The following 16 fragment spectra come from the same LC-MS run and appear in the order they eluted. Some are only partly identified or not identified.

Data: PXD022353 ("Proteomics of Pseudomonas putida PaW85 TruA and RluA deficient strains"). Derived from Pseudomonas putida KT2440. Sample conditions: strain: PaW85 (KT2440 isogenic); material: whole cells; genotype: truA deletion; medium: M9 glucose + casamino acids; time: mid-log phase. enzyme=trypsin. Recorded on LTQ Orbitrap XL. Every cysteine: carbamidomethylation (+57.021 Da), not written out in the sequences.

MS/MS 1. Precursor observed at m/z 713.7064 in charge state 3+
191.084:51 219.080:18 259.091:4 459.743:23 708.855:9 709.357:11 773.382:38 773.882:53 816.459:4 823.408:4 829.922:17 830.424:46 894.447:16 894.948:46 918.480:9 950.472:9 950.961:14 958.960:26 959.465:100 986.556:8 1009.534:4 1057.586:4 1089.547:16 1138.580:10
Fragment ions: y9 2+ (459.743), y12 (1089.547), y9 (918.480), b7 (823.408)
Rank 1: MKSYDVVIIGGGPGGYNAAIR via the M+1 peak [0.60]
Precursor neutral mass: 2138.097 Da (M+1 peak)

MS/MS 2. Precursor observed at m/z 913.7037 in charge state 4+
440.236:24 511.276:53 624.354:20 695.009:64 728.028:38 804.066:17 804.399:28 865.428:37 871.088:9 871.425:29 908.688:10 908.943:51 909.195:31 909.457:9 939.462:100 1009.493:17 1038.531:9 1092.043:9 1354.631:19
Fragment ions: y9 (939.462), b18 3+ (695.009), y5 (511.276), p-NH3 4+ iso1 (908.943), b19 3+ (728.028), p-NH3 4+ iso2 (909.195), b23 3+ iso1 (871.425), b21 3+ iso1 (804.399), y4 (440.236), y6 (624.354), y13 (1354.631), b21 3+ (804.066), p-NH3 4+ (908.688), b23 3+ (871.088), y10 (1038.531)
Rank 1: KRPGMYTDTSRPNHLAQEVIDNSVDEALAGHAR via the M+3 peak [0.55]; KRPGMYTDTSRPN(+0.98)HLAQEVIDNSVDEALAGHAR via the M+2 peak [0.25]; KRPGMYTDTSRPNHLAQ(+0.98)EVIDNSVDEALAGHAR via the M+2 peak [0.05]
Source protein: DNA topoisomerase 4 subunit B (parE, Q88DB2)
Precursor neutral mass: 3650.786 Da (M+3 peak)

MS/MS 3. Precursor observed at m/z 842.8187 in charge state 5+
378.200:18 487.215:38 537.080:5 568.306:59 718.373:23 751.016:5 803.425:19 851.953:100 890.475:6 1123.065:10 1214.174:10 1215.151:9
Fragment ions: y15 2+ (851.953), y15 3+ (568.306), y12 2+ (718.373), y14 2+ (803.425), b3 (378.200)
Rank 1: TYLLQDQDGQITDAHSISAGLDYPGIGPEHAYLHEVKR via the M+2 peak [0.40]; TYLLQDEDGQITDAHSISAGLDYPGIGPEHAYLHEVKR via the M+1 peak [0.15]
Precursor neutral mass: 4209.057 Da (M+2 peak)

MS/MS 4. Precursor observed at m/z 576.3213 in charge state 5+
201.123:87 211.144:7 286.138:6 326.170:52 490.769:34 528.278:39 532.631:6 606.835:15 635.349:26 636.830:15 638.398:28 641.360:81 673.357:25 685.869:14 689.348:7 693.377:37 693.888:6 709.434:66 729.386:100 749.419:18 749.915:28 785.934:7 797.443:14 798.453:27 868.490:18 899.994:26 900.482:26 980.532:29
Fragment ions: y13 2+ (729.386), int IS (201.123), b5 (641.360), int PID (326.170), b4 (528.278), b7 iso1 (798.453), y11 2+ (635.349), y16 2+ (899.994), b8 (868.490), y10 2+ (606.835), y12 2+ (685.869), b7 (797.443), int PI (211.144), y14 2+ (785.934)
Rank 1: RIEELVGAPIDIISTGPDRNETIVLR via the M+1 peak [0.90]
Calculated monoisotopic mass: 2875.5767 Da
Matched intensity: 61%
Bonds covered: 10 of 25
Source protein: Adenylosuccinate synthetase (purA, Q88DD8)
Precursor neutral mass: 2876.570 Da (M+1 peak)
Residues the ladder does not order: R1-E4, V6-G7, P9-I10, D11-I12, P17-R26

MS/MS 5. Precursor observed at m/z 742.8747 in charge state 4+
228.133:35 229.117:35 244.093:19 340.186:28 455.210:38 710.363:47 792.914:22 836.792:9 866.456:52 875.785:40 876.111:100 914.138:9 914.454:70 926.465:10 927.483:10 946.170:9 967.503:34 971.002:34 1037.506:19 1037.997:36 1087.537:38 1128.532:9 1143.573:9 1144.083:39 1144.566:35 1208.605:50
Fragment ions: none made
Rank 1: no peptide assigned
Precursor neutral mass: 2967.470 Da

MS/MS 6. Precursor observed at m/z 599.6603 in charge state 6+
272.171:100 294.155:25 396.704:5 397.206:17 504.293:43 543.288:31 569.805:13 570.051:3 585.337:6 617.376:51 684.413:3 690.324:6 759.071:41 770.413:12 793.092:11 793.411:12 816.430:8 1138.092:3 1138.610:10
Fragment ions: b6 (617.376), b5 (504.293), y20 3+ (759.071), b3 (294.155), y22 3+ (816.430), y5 (585.337), y6 (684.413), y20 2+ (1138.092)
Rank 1: HGVPLIVDNTVATPVLCRPFEHGADIVVHSLTK via the M+1 peak [0.40]; HGVPLIVDNTVATPILCRPFEHGADVVVHSLTK via the M+1 peak [0.15]
Precursor neutral mass: 3591.918 Da (M+1 peak)

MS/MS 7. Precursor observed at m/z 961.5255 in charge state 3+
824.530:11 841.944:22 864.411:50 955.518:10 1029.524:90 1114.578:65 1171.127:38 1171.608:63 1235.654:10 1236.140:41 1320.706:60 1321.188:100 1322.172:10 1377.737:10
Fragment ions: y18 2+ (1029.524), y20 2+ (1114.578), y24 2+ (1320.706), y21 2+ (1171.127), y15 2+ (841.944), b8 (824.530), y22 2+ (1235.654), p-NH3 3+ (955.518)
Rank 1: KIGLELGLPYDMVYRHPFPGPGLGVR via the M+1 peak [0.30]; KLGLELGLPYDMVYRHPFPGPGLGVR via the M+1 peak [0.30]
Precursor neutral mass: 2881.555 Da (M+1 peak)

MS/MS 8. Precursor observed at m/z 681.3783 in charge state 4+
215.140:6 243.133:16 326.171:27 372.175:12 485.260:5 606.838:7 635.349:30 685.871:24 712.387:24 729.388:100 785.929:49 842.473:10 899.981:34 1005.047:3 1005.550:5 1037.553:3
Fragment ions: y13 2+ (729.388), y14 2+ (785.929), y16 2+ (899.981), y11 2+ (635.349), int PID (326.171), y12 2+ (685.871), b7 (712.387), b2 (243.133), b3 (372.175), y15 2+ (842.473), y10 2+ (606.838), a2 (215.140), b4 (485.260), y18 2+ iso1 (1005.550), b10 (1037.553), y18 2+ (1005.047)
Rank 1: IEELVGAPIDIISTGPDRNETIVLR via the M+2 peak [0.90]
Calculated monoisotopic mass: 2719.4756 Da
Matched intensity: 100%
Bonds covered: 11 of 24
Source protein: Adenylosuccinate synthetase (purA, Q88DD8)
Precursor neutral mass: 2721.484 Da (M+2 peak)
Residues the ladder does not order: I1-E2, V5-A7, P8-I9, P16-R25

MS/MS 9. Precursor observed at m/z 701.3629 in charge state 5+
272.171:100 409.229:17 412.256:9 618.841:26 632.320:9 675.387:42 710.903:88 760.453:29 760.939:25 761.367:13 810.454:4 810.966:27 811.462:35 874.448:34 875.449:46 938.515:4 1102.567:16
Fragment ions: y13 2+ (710.903), y12 2+ (675.387), y15 2+ iso1 (811.462), y15 2+ (810.966), y11 2+ (618.841), y3 (409.229), int INAL (412.256), y8 (938.515), y7 (810.454)
Rank 1: EMASGLSSAVGFKN(+0.98)GTDGGLTVAINALQSVSKPHR via the M+2 peak [0.55]
Precursor neutral mass: 3501.778 Da (M+2 peak)

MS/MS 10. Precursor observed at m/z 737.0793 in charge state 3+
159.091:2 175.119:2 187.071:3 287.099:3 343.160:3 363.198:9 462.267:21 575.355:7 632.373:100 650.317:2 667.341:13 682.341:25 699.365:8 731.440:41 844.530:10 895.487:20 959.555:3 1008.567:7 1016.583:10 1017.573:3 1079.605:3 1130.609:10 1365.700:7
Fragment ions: y6 (632.373), y7 (731.440), b7-NH3 (682.341), y4 (462.267), b9 (895.487), y8 (844.530), y11 (1130.609), y10 (1016.583), y3 (363.198), b7 (699.365), b14 (1365.700), b10 (1008.567), y5 (575.355), b11 (1079.605), int NGD (287.099), y9 (959.555), b3 (343.160), y1 (175.119)
Rank 1: LN(+0.98)NISGVPVLANGDLVGIVTSR [0.55]; LNN(+0.98)ISGVPVLANGDLVGIVTSR [0.45]
Source protein: Inosine-5'-monophosphate dehydrogenase (guaB, Q88P22)
Precursor neutral mass: 2208.216 Da

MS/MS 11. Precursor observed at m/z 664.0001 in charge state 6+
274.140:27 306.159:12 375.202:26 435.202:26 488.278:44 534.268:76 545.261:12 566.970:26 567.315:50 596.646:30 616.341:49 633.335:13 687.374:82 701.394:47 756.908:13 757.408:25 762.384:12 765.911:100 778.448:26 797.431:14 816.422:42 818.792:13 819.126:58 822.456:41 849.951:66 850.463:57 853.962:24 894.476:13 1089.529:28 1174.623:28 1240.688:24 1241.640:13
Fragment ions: y6 (687.374), y5 (616.341), y4 (488.278), y7 (816.422), b11 (1174.623), y3 (375.202), y11 (1240.688)
Rank 1: AIQLHPLVCAAYNADFDGDQMAVHVPLTLEAQLEAR via the M+2 peak [0.35]; AIQLHPLVCAAYN(+0.98)ADFDGDQMAVHVPLTLEAQLEAR via the M+1 peak [0.25]
Precursor neutral mass: 3977.957 Da (M+2 peak)

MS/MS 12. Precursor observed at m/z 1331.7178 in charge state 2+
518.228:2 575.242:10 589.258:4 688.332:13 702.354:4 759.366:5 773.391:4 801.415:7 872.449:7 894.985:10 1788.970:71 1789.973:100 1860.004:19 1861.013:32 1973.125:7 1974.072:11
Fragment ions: y16 iso1 (1789.973), y16 (1788.970), y17 iso1 (1861.013), y17 (1860.004), b7 (688.332), b6 (575.242), y16 2+ (894.985), b9 (872.449), b8 (801.415)
Rank 1: AVGDTMIIAPPLVISHAEIDELVEK via the M+2 peak [0.30]; AVGDTMIIAPPLVITHAEVDELVEK via the M+2 peak [0.30]
Precursor neutral mass: 2661.421 Da (M+2 peak)

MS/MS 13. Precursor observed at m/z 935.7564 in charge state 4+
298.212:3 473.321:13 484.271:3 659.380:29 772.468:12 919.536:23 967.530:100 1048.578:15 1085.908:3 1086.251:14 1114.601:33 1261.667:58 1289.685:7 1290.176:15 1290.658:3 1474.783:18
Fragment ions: y6 (659.380), y8 (919.536), y9 (1048.578), b23 2+ iso1 (1290.176), y29 3+ iso1 (1086.251), y4 (473.321), y7 (772.468), b23 2+ (1289.685), int ALL (298.212), b4 (484.271), y29 3+ (1085.908)
Rank 1: ILQEPHASLTEQYQALLKTEGLNIEFLADGIKR via the M+1 peak [0.30]; ILQEPHASLTEQYQALLKTEGLNIEFIADGIKR via the M+1 peak [0.30]
Precursor neutral mass: 3738.996 Da (M+1 peak)

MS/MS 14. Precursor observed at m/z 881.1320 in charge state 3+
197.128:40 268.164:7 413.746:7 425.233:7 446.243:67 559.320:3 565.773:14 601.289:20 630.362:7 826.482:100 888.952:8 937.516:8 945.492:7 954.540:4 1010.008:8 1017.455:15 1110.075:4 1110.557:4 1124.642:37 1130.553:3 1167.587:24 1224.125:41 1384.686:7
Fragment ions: y8 (826.482), y4 (446.243), int PV (197.128), y11 (1124.642), y9-NH3 (937.516), y6 (630.362), y8 2+ (413.746), int PVA (268.164), y9 (954.540), y5 (559.320)
Rank 1: EM(+15.99)TQGEIDILAAEVGLQPVALPAMK via the M+1 peak [0.90]
Calculated monoisotopic mass: 2639.3550 Da
Matched intensity: 63%
Bonds covered: 6 of 24
Source protein: Pseudouridine synthase (rluB, A0A140FWP7)
Precursor neutral mass: 2640.374 Da (M+1 peak)
Residues the ladder does not order: E1-V14, G15-L16, P18-V19, P22-K25

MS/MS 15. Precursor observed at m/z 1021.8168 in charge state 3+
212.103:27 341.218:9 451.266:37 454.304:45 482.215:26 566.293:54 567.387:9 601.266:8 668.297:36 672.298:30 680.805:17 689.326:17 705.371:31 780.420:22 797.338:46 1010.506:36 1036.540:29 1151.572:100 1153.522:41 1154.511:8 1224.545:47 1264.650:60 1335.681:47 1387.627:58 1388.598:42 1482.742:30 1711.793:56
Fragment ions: y9 (1151.572), y10 (1264.650), y4 (566.293), y11 (1335.681), y3 (451.266), y12 (1482.742), b7-NH3 (672.298), y8 (1036.540), y6 (780.420), b7 (689.326), b6-NH3 (601.266)
Rank 1: ATISNMAPEYGATAAMFAIDQQTIDYLR via the M+1 peak [0.70]; ATISN(+0.98)MAPEYGATAAMFAIDQQTIDYLR [0.20]
Source protein: aconitate hydratase (acnA-II, Q88KF4)
Precursor neutral mass: 3062.429 Da (M+1 peak)

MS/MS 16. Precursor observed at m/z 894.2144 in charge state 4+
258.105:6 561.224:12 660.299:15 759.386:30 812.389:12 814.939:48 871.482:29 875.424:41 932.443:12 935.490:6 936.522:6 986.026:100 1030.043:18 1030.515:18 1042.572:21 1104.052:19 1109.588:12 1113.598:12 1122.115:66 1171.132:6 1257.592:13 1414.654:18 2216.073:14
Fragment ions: y18 2+ (986.026), y15 2+ (814.939), y16 2+ (871.482), y19 2+ (1042.572), y17 2+ (935.490), y22 2+ (1171.132)
Rank 1: DGPSAGIGMCTALVSALTQIPVRADVAMTGEITLR via the M+2 peak [0.60]
Precursor neutral mass: 3572.828 Da (M+2 peak)